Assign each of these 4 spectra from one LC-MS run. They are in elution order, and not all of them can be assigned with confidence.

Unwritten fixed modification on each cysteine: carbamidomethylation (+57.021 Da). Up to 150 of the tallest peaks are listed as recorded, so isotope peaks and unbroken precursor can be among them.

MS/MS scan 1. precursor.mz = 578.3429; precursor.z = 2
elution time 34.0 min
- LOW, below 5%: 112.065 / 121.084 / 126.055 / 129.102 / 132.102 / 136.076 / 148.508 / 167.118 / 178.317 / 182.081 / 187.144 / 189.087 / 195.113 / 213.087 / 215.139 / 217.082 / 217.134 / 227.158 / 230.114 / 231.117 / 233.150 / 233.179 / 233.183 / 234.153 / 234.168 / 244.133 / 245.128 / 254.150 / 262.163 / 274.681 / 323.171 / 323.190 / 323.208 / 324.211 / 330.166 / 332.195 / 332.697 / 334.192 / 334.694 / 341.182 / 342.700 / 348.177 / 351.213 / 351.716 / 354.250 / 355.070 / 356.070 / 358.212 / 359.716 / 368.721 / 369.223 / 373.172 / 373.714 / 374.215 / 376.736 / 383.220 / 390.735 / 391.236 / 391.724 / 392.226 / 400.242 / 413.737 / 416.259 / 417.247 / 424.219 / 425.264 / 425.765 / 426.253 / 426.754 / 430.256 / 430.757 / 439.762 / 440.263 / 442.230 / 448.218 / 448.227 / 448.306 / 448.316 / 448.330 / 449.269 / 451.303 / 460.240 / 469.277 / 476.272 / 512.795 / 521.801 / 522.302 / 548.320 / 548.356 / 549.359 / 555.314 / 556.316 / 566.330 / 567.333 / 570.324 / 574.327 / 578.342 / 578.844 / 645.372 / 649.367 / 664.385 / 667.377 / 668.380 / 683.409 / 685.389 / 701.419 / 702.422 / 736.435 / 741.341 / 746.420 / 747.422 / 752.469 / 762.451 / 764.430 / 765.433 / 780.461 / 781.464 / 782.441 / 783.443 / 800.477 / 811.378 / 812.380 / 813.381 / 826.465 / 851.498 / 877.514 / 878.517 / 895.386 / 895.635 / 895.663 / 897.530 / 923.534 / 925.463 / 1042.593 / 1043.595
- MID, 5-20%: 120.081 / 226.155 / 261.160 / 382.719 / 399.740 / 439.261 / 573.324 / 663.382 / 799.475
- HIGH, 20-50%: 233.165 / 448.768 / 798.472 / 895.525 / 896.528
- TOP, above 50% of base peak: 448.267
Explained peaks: 132.102 y1 +L, 233.150 y2 +T, 348.177 y3 +D, 476.272 y4 +K, 573.324 y5 +P, 701.419 y6 +K, 351.213 y6^2+, 798.472 y7 +P, 399.740 y7^2+, 895.525 y8 +P, 448.267 y8^2+, 1042.593 y9 +F, 521.801 y9^2+, 261.160 b2 +LF, 358.212 b3 +P, 923.534 b8, 512.795 b9^2+ +T, 215.139 y2-18, 330.166 y3-18, 555.314 y5-18, 683.409 y6-18, 342.700 y6-17^2+, 780.461 y7-18, 390.735 y7-18^2+, 877.514 y8-18, 439.261 y8-18^2+, 566.330 b5-17, 663.382 b6-17, 332.195 b6-17^2+, 233.165 a2, 578.342 precursor^2+, 167.118 internal PP-28, 189.087 internal DT-28, 195.113 internal PP, 217.082 internal DT, 217.134 internal FP-28, 226.155 internal PK, 245.128 internal FP, 323.208 internal PPK, 341.182 internal PKD, 354.250 internal KPK, 442.230 internal PKDT, 451.303 internal PKPK, 469.277 internal KPKD, 548.356 internal PPKPK, 667.377 internal PKPKDT, 120.081 imm F, 121.084 imm F isotope, 227.158 internal PK isotope, 262.163 b2 isotope, 324.211 internal PPK isotope, 332.697 b6-17^2+ isotope, 351.716 y6^2+ isotope, 391.236 y7-18^2+ isotope, 400.242 y7^2+ isotope, 439.762 y8-18^2+ isotope, 440.263 y8-18^2+ 2nd isotope, 522.302 y9^2+ isotope, 549.359 internal PPKPK isotope, 556.316 y5-18 isotope, 567.333 b5-17 isotope, 574.327 y5 isotope, 578.844 precursor^2+ isotope, 664.385 b6-17 isotope, 668.380 internal PKPKDT isotope, 702.422 y6 isotope, 781.464 y7-18 isotope, 799.475 y7 isotope, 800.477 y7 2nd isotope, 878.517 y8-18 isotope, 896.528 y8 isotope, 897.530 y8 2nd isotope, 1043.595 y9 isotope
Ranking:
1) LFPPKPKDTL	moderate
2) IFPPKPKDTL	very low
Leucine and isoleucine cannot be told apart here.

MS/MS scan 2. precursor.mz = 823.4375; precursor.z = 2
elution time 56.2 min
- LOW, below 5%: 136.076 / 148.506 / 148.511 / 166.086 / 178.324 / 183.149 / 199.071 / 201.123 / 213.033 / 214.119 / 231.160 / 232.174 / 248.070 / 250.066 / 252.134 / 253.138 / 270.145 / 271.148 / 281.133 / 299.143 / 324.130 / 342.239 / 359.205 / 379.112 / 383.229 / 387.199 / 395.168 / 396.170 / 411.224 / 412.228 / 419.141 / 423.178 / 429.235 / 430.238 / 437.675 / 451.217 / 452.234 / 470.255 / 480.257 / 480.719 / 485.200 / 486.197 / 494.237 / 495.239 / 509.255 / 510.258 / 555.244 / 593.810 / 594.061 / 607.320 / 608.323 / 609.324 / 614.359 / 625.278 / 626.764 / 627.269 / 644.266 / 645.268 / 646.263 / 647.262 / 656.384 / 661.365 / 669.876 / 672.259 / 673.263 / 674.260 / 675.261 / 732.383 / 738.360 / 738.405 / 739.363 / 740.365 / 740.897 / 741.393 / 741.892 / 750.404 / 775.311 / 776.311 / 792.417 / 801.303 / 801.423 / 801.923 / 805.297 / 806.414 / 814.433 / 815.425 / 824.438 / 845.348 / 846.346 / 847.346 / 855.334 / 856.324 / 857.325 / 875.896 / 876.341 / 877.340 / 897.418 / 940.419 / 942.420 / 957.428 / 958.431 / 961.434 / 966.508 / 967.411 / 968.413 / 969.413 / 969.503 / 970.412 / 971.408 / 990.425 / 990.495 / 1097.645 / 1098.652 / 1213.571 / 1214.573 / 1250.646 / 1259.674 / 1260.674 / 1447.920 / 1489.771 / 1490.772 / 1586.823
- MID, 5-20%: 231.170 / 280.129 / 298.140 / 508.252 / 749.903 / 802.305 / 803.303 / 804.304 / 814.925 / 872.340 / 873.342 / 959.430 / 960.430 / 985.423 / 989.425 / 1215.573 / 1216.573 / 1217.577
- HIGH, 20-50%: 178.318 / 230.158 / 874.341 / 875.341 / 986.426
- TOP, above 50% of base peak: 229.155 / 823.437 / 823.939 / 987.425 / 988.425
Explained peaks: 166.086 y1 +F, 280.129 y2 +N, 990.495 y9, 1259.674 y11 +LR, 1489.771 y13 +TE, 387.199 b3 +RTE, 656.384 b5 +LR, 470.255 b8^2+ +PGE, 740.897 b13^2+, 1250.646 b11-17, 732.383 b13-17^2+, 359.205 a3, 814.433 precursor-18^2+, 814.925 precursor-17^2+, 823.437 precursor^2+, 281.133 y2 isotope, 741.393 b13^2+ isotope, 741.892 b13^2+ 2nd isotope, 815.425 precursor-17^2+ isotope, 823.939 precursor^2+ isotope, 824.438 precursor^2+ 2nd isotope, 1260.674 y11 isotope, 1490.772 y13 isotope
Ranking:
1) RTELRPGETLNVNF	high
Calculated mass: 1644.8584 Da | Precursor error: +1.3 ppm | Backbone bonds with an ion: 6 of 13

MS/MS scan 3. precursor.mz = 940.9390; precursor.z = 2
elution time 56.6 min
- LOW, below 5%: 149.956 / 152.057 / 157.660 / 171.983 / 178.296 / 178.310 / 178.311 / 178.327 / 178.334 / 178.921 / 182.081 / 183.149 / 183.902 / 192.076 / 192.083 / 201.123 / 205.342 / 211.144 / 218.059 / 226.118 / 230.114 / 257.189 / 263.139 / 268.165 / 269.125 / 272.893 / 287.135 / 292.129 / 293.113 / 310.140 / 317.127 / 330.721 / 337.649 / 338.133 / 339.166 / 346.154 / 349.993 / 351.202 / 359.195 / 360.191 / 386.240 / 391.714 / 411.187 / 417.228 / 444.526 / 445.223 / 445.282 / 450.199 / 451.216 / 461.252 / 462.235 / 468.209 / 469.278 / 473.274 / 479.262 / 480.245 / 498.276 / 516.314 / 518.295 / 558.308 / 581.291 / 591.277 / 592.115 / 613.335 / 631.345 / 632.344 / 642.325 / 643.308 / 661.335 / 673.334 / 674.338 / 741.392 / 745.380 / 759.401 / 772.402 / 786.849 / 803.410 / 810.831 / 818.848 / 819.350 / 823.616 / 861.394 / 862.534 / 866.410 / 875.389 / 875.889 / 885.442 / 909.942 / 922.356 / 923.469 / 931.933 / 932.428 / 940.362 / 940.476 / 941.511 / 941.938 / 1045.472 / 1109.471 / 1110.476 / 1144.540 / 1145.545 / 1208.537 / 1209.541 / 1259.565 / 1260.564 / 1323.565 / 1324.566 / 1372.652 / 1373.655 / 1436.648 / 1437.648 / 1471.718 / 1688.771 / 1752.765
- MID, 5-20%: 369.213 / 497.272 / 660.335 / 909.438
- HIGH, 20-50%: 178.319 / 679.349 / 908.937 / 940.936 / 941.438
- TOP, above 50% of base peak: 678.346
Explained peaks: 516.314 y4, 631.345 y5 +D, 745.380 y7 +GG, 1109.471 y10 +CM[+15.9949]G, 1208.537 y11 +V, 1323.565 y12 +D, 1436.648 y13 +L, 1752.765 y16 +GCV, 346.154 b3 +KGC, 445.223 b4 +V, 558.308 b5 +L, 673.334 b6 +D, 772.402 b7 +V, 932.428 b8 +C, 818.848 b15^2+, 875.389 b16^2+ +I, 613.335 y5-18, 885.442 y9-64, 1045.472 y10-64, 1144.540 y11-64, 1259.565 y12-64, 1372.652 y13-64, 1471.718 y14-64, 1688.771 y16-64, 417.228 a4, 908.937 precursor-64^2+, 931.933 precursor-18^2+, 940.936 precursor^2+, 632.344 y5 isotope, 674.338 b6 isotope, 819.350 b15^2+ isotope, 875.889 b16^2+ isotope, 909.438 precursor-64^2+ isotope, 909.942 precursor-64^2+ 2nd isotope, 941.438 precursor^2+ isotope, 941.938 precursor^2+ 2nd isotope, 1110.476 y10 isotope, 1145.545 y11-64 isotope, 1209.541 y11 isotope, 1260.564 y12-64 isotope, 1324.566 y12 isotope, 1373.655 y13-64 isotope, 1437.648 y13 isotope
Ranking:
1) KGCVLDVCM[+15.9949]GGGDRDIL	high
Calculated mass: 1879.8590 Da | Precursor error: +2.3 ppm | Backbone bonds with an ion: 12 of 16

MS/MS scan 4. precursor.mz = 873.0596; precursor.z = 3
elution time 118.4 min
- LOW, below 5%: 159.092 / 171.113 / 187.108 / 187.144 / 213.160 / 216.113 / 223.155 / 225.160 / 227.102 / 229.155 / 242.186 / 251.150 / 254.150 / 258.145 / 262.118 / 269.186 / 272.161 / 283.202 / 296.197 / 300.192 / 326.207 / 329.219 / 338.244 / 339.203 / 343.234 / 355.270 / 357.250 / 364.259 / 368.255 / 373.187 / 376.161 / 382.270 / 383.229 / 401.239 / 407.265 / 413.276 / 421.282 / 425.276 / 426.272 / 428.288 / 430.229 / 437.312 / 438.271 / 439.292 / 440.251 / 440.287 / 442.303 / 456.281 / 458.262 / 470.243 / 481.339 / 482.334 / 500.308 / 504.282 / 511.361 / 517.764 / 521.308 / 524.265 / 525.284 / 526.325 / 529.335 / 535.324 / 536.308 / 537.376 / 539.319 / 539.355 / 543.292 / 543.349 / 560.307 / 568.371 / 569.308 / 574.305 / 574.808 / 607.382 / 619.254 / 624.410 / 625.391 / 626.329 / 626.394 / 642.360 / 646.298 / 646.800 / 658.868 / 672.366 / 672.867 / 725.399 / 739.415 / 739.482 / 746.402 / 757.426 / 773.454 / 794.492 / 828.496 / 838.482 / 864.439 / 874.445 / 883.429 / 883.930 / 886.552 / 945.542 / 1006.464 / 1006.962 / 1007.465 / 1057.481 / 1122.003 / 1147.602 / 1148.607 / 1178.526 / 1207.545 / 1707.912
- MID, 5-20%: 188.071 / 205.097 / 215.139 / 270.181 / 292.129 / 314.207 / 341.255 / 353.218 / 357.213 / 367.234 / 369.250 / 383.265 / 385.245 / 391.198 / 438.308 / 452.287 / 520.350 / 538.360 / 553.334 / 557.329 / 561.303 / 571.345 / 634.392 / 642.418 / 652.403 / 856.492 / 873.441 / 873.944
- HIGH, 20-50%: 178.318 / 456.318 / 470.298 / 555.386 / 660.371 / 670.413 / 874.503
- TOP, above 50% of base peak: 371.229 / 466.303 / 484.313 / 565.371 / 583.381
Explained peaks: 205.097 y1 +W, 262.118 y2 +G, 376.161 y4 +GG, 251.150 b2 +HL, 524.265 b4 +CL, 517.764 b9^2+, 1147.602 b10 +L, 574.305 b10^2+, 672.366 b12^2+ +PV, 883.429 b15^2+ +FCD, 1006.464 b17^2+ +MD, 1178.526 b21^2+, 223.155 a2, 159.092 imm W, 574.808 b10^2+ isotope, 672.867 b12^2+ isotope, 883.930 b15^2+ isotope, 1006.962 b17^2+ isotope, 1007.465 b17^2+ 2nd isotope, 1148.607 b10 isotope
Ranking:
1) HLCLPEGRALPVFCDMDTEGGGW	high
Calculated mass: 2616.1559 Da | Precursor error: +0.4 ppm | Backbone bonds with an ion: 10 of 22

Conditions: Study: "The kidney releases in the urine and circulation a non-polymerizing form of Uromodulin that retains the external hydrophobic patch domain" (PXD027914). Organism of origin: Homo sapiens. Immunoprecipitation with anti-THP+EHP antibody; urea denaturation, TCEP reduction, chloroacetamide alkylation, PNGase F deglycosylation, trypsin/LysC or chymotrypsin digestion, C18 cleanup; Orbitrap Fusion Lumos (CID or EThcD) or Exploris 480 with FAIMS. Experimental condition: method: Orbitrap Fusion Lumos, chymotrypsin digest, EThcD. Enzymatic digestion was performed using chymotrypsin. Peptide fragmentation: HCD.